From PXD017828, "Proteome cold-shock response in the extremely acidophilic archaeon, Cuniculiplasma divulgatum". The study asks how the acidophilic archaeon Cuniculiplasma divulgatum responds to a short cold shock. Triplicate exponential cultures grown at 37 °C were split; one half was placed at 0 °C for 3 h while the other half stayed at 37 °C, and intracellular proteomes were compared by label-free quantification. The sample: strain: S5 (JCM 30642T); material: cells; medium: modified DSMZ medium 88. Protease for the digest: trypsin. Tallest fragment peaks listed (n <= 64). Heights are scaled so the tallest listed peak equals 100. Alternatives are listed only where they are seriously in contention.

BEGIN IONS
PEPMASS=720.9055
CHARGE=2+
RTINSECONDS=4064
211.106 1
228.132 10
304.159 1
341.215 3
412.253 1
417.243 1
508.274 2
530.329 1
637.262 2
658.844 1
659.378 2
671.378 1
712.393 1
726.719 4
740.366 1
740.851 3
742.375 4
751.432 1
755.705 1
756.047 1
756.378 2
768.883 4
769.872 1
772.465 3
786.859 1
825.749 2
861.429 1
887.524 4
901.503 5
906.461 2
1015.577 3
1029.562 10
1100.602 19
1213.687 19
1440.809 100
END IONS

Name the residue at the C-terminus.
It is arginine (R).

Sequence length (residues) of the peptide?
The peptide is 12 residues long.

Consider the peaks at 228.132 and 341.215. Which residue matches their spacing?
The gap equals 113.083 and corresponds to leucine or isoleucine (L/I), which has a residue mass of 113.084.

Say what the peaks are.
b2-NH3: 211.106
b2: 228.132
y2: 304.159
b3: 341.215
b4: 412.253
y3: 417.243
y4: 530.329
y5: 659.378
y11^2: 671.378
prec-NH3^2: 712.393
y6: 772.465
y7: 901.503
y8: 1029.562
y9: 1100.602
y10: 1213.687
prec: 1440.809

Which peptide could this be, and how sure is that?
VQIAQELELLER
Confidence: 0.99
Runners-up: -

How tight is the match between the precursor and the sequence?
m/z calculated: 720.9065. Resulting error: -1.4 ppm.

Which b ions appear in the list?
b2, b3 and b4.

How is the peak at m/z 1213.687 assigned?
mz=1213.687; ion=y10; description=the last 10 residues (IAQELELLER), charge 1+